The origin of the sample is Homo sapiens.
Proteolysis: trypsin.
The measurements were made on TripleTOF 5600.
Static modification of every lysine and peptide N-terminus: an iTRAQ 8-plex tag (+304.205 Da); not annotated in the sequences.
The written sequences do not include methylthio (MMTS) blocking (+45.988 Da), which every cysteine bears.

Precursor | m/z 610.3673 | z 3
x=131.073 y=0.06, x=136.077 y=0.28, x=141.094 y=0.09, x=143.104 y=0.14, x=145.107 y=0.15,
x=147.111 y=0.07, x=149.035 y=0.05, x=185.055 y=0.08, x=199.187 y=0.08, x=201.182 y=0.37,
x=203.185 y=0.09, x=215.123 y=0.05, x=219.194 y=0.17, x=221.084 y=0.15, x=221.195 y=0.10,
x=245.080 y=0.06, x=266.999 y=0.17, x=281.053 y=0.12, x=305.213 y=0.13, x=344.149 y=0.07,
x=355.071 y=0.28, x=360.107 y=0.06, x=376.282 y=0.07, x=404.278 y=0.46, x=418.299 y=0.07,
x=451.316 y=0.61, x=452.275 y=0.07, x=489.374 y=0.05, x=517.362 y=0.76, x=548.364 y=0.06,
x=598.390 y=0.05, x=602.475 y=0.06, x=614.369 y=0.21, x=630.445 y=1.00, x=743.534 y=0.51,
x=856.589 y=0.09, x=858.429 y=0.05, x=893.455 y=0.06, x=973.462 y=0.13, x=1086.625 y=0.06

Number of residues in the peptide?
A total of 10 residues.

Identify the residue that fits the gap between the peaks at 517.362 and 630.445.
Taking the difference yields 113.083, in agreement with leucine or isoleucine (L/I), residue mass 113.084.

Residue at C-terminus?
Lysine (K).

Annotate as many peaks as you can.
imm(Y) = 136.077, tag ion = 305.213, a1 = 376.282, b1 = 404.278, y1 = 451.316, a2 = 489.374, b2 = 517.362, b3 = 630.445, b4 = 743.534, y5 = 973.462

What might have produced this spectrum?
{"VLLLIDDEYK": "99%"}

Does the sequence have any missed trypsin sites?
No, none.

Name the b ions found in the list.
b1, b2, b3 and b4.